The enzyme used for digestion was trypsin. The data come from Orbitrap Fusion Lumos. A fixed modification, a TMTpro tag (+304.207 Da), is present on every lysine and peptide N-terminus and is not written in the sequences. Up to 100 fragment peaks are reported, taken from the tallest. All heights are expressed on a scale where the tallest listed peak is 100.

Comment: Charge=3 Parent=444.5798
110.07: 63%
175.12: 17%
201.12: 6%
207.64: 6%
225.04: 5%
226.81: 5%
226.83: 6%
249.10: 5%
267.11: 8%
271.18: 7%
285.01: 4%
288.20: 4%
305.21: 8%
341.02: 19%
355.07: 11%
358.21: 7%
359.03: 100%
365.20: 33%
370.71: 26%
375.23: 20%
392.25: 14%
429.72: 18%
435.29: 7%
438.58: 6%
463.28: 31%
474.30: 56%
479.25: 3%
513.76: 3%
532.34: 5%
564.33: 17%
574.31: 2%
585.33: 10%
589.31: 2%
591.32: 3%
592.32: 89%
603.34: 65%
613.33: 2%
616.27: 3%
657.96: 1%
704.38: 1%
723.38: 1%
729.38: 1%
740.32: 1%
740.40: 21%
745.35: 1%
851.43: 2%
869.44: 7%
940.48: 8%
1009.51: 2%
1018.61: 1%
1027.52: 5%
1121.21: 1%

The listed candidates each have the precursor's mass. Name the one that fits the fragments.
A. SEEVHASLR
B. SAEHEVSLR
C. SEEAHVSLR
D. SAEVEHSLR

B
Totals of matched b and y ions: 6 for A, 16 for B, 8 for C and 11 for D.

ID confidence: almost certain
Interpreted peaks: imm. H 110.07; y1 175.12; int. SL 201.12; int. EH-H2O 249.10; int. EH 267.11; y2-NH3 271.18; y2 288.20; cleaved tag 305.21; y3-NH3 358.21; b4 2+ 365.20; y6 2+ 370.71; y3 375.23; b1 392.25; b5 2+ 429.72; a2 435.29; precursor-H2O 3+ 438.58; b2 463.28; y4 474.30; b6 2+ 479.25; b7-H2O 2+ 513.76; a3 564.33; b3-H2O 574.31; y5-H2O 585.33; b3 592.32; y5 603.34; b4 729.38; y6 740.40; y7-H2O 851.43; y7 869.44; y8 940.48